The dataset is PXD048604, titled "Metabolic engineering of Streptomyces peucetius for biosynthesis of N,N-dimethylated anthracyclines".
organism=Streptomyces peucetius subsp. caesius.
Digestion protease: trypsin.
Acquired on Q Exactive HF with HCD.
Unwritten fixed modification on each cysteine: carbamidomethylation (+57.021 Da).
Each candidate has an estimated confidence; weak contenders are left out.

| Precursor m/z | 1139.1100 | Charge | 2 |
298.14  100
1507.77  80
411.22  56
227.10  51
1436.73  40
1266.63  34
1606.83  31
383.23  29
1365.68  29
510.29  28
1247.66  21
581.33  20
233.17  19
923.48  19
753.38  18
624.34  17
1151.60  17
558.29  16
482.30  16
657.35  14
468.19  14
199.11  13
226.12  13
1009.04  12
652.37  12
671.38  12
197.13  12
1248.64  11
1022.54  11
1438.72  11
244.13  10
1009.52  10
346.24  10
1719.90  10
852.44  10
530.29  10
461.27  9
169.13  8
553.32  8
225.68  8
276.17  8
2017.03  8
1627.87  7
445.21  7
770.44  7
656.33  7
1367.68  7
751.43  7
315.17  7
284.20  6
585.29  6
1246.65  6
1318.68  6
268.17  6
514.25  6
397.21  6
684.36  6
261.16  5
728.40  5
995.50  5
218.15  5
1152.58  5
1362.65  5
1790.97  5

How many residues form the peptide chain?
Its length is 21 residues.

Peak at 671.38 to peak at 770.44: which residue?
The interval measures 99.06 and matches valine (V), residue mass 99.07.

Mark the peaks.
[(218.15, "y2 +AK"), (346.24, "y3 +K"), (461.27, "y4 +D"), (624.34, "y5 +Y"), (753.38, "y6 +E"), (852.44, "y7 +V"), (923.48, "y8 +A"), (1022.54, "y9 +V"), (1151.60, "y10 +E"), (1266.63, "y11 +D"), (1365.68, "y12 +V"), (1436.73, "y13 +A"), (1507.77, "y14 +A"), (1606.83, "y15 +V"), (1719.90, "y16 +L"), (1790.97, "y17 +A"), (2017.03, "y19 +PE"), (1009.04, "y19^2"), (261.16, "b2 +FI"), (558.29, "b5 +PEA"), (671.38, "b6 +L"), (770.44, "b7 +V"), (233.17, "a2"), (530.29, "a5"), (199.11, "internal PE-CO"), (227.10, "internal PE"), (244.13, "internal DK"), (284.20, "internal ALV"), (298.14, "internal PEA"), (315.17, "internal DKA"), (411.22, "internal IPEA"), (510.29, "internal PEALV"), (581.33, "internal PEALVA")]

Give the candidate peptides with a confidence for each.
FIPEALVAAVDEVAVEYDKAK [0.99]